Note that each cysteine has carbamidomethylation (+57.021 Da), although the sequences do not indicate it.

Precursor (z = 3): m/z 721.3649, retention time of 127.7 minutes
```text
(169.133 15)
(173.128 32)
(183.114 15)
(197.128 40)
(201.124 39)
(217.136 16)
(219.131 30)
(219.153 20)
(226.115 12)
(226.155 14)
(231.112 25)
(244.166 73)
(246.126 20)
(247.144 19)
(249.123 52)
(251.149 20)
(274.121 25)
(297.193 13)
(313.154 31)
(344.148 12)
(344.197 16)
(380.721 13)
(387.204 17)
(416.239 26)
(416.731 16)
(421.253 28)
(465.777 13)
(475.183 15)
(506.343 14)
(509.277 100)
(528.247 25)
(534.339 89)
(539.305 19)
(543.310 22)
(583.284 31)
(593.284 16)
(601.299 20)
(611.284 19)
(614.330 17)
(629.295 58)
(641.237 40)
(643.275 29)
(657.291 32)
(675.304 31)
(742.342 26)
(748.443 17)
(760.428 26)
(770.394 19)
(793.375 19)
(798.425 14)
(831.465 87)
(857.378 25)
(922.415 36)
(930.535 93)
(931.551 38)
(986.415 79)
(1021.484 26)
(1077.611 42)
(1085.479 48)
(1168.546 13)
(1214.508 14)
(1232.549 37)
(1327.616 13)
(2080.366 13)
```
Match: IHLGIPEAVFVEDVDSFM[+15.9949]K
Estimated confidence: confident, 99%
Chemical formula: C99H152N22O30S; Calculated monoisotopic mass: 2161.0765 Da; Share of listed intensity explained: 44%; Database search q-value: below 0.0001; Neutral mass: 2161.073 Da; Stretches of unproven order: I1-H2, L3-G4, P6-E7, S16-K19
Explained peaks: 251.15 [b2]; 380.72 [b7²⁺]; 416.24 [b8²⁺]; 421.25 [b4]; 465.78 [b9²⁺]; 506.34 [a5]; 528.25 [y4]; 534.34 [b5]; 539.31 [b10²⁺]; 643.28 [y5]; 742.34 [y6]; 760.43 [b7]; 793.38 [y7-CH4SO]; 831.47 [b8]; 857.38 [y7]; 922.42 [y8-CH4SO]; 930.54 [b9]; 986.42 [y8]; 1021.48 [y9-CH4SO]; 1077.61 [b10]; 1085.48 [y9]; 1168.55 [y10-CH4SO]; 1232.55 [y10]

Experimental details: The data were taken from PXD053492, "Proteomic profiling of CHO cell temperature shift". Biological source: Cricetulus griseus. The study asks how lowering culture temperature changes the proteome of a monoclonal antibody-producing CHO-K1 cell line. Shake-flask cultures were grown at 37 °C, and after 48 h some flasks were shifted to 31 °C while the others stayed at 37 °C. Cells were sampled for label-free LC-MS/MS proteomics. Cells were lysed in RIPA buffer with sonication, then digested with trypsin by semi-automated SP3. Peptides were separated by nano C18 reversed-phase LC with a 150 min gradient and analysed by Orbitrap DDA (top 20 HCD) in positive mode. The sample: strain: CHO-K1 (monoclonal antibody producing); material: cells; medium: SFM-II; treatment: temperature shift to 31 °C. Digested with trypsin. Note that the data were acquired on Orbitrap Eclipse with HCD fragmentation.